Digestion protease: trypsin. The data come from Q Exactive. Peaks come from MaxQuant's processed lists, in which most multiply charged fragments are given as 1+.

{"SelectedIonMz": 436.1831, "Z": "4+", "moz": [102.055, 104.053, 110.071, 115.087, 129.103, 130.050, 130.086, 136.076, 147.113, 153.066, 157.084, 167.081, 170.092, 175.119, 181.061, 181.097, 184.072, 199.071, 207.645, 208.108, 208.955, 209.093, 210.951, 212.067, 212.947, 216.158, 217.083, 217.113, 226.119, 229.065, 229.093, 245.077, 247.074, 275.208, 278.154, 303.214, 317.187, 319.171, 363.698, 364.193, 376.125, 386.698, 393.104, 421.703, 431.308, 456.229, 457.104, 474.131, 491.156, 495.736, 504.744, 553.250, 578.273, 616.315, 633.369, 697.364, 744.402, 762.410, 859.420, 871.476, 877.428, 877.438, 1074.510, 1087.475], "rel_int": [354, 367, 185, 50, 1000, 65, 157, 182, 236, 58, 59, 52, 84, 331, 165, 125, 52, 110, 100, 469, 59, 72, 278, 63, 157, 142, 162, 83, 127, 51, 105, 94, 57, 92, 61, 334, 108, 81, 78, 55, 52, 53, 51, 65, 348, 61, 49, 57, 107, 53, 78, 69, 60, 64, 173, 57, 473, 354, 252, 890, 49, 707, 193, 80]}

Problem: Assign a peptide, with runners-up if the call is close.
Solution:
1. NNM(ox)DENMDESDKRK (0.99)

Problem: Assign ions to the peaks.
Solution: 102.06 = immonium E; 104.05 = immonium M; 129.10 = y1-H2O; 130.09 = y1-NH3; 147.11 = y1; 207.65 = y3-NH3²⁺; 212.07 = b2-NH3; 216.16 = y3²⁺; 229.09 = b2; 303.21 = y2; 317.19 = y5²⁺; 376.13 = b3; 431.31 = y3; 474.13 = b4-NH3; 491.16 = b4; 495.74 = y8-H2O²⁺; 504.74 = y8²⁺; 553.25 = y9-NH3²⁺; 633.37 = y5; 744.40 = y6-H2O; 762.41 = y6; 859.42 = y7-H2O; 877.44 = y7

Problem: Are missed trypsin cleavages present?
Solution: 2; cleavage was missed after K12 and R13.

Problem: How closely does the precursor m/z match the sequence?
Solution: Since the calculated m/z is 436.1834, the error works out to -0.6 ppm.

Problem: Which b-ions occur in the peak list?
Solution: b2, b3 and b4.